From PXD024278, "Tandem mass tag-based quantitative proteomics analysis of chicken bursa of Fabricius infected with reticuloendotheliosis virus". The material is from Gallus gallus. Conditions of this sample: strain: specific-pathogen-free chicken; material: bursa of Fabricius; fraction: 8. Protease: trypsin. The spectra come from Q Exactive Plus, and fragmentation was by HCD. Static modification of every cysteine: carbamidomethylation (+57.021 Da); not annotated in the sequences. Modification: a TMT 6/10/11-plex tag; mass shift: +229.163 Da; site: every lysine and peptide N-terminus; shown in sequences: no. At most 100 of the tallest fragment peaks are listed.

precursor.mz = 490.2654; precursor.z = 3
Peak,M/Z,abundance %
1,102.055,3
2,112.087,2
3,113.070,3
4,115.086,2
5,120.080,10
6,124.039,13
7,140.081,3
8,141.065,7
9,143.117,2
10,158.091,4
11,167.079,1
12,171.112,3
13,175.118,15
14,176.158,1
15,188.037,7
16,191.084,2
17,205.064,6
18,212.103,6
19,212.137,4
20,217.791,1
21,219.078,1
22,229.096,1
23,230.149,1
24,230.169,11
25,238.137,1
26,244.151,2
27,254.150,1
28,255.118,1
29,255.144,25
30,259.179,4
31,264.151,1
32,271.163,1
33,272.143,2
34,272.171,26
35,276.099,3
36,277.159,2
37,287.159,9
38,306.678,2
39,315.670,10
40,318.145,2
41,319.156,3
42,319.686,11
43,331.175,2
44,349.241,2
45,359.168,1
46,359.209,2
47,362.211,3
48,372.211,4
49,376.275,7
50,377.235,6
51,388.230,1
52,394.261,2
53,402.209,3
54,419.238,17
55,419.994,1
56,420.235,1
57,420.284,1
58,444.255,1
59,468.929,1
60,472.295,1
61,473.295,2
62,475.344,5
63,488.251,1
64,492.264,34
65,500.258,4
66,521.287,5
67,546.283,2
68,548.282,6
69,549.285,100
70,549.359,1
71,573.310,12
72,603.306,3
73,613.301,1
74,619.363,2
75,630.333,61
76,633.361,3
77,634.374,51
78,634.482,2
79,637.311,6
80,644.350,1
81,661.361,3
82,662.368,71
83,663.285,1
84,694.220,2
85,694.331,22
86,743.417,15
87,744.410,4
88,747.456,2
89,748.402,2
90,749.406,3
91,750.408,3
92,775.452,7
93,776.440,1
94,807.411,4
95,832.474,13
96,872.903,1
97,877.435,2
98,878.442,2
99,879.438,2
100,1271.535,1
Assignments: y1 +R 175.118; y2 +P 272.171; y3 +F 419.238; y5 +M[Oxidation]A 637.311; y5 2+ 319.156; y6 +G 694.331; y7 +L 807.411; b1 +F 377.235; b2 +D 492.264; b3 +G 549.285; b4 +I 662.368; b5 +L 775.452; b6 +G 832.474; y1-NH3 158.091; y2-NH3 255.144; y3-NH3 402.209; y5-CH4SO 573.310; y5-CH4SO 2+ 287.159; y6-CH4SO 630.333; y7-CH4SO 743.417; a1 349.241; a3 521.287; a4 634.374; a5 747.456; p-CH4SO 3+ 468.929; GI-CO internal 143.117; GI internal 171.112; M[Oxidation]A-CO internal 191.084; GM[Oxidation] internal 205.064; M[Oxidation]A internal 219.078; GM[Oxidation]A internal 276.099; LGM[Oxidation] internal 318.145; immonium R-NH3 112.087; immonium F 120.080; whole tag 230.169
Assignment: FDGILGM[Oxidation]AFPR
Chance of being right: 99%
Modifications: oxidation on M7
Formula: C65[13C]4H106N15[15N]O17S
Intensity explained: 75%
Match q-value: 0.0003
Protein's organism: Gallus gallus
Observed mass: 1467.774 Da
Order not shown by the fragments: M7-A8